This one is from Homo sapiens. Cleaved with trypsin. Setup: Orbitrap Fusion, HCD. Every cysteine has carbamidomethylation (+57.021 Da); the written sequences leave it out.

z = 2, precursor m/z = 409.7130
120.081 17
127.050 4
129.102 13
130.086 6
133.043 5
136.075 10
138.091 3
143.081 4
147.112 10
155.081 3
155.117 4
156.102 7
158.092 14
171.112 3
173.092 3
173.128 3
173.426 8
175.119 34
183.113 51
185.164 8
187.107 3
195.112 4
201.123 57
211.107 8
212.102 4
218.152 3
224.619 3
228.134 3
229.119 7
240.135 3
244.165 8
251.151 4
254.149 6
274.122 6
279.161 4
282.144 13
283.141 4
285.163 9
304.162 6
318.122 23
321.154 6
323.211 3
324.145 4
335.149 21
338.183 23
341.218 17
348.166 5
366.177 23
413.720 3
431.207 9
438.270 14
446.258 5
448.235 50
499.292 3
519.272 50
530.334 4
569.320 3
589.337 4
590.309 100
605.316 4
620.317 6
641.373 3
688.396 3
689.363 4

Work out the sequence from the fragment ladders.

The precursor at m/z 409.7130 with charge 2+ has a neutral mass of 817.411 Da.

Here is the y series, read from the C-terminus and starting from water plus a proton (19.018):
y1 175.119: +156.101 = R
y2 335.149: +160.030 = C(+57.02)
y3 448.235: +113.086 = L/I
y4 519.272: +71.037 = A
y5 590.309: +71.037 = A
From: last y ion; to: whole peptide (MH+); difference: 228.11 = a gap consistent with D + L/I, or E + V, or M + P

What the steps support is <228.11>AALCR; they leave the rest open. Read L as L or I.

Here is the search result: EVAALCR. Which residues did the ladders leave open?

228.11 = EV (calculated 228.111)
Calculated mass 817.412 Da; observed 817.411 Da.

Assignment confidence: 0.99
Matched peaks: 590.309 y5, 201.123 a2, 519.272 y4, 448.235 y3, 175.119 y1, 318.122 y2-NH3, 335.149 y2, 158.092 y1-NH3, 282.144 b3-H2O, 431.207 y3-NH3, 211.107 b2-H2O, 229.119 b2, 274.122 int(LC), 133.043 immonium C(cam), 143.081 int(AA), 171.112 int(VA)